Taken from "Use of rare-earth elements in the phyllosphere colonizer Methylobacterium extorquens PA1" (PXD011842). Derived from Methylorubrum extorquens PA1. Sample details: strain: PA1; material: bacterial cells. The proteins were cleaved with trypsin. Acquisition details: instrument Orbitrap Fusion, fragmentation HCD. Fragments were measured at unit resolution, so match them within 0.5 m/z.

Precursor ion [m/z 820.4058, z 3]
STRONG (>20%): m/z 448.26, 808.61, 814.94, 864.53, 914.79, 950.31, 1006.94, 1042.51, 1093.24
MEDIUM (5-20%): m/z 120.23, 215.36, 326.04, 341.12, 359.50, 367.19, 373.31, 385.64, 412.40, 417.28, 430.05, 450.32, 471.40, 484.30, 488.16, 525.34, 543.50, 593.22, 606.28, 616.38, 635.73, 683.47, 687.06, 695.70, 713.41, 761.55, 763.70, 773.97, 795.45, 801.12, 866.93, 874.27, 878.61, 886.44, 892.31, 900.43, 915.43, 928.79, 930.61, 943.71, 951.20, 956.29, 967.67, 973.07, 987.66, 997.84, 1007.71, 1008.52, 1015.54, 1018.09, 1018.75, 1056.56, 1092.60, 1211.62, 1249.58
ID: GSMTALATPFRDGEFDELAFRK (fairly high)
Modified residues: none; Elemental formula: C109H167N29O34S; Mass error: +0.2 ppm; Share of listed intensity explained: 35%; Bonds covered: 10 of 21; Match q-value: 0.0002; Protein: 4-hydroxy-tetrahydrodipicolinate synthase (dapA, A0AAX3WB87)
Peak assignments: y17 2+ (1006.94), y16 2+ (950.31), y18 2+ (1042.51), y15 2+ (914.79), b5 (448.26), y6 (763.70), y3 (450.32), y10 (1211.62), y19 2+ (1092.60), y7 (878.61), Imm-F (120.23), b8 2+ (367.19)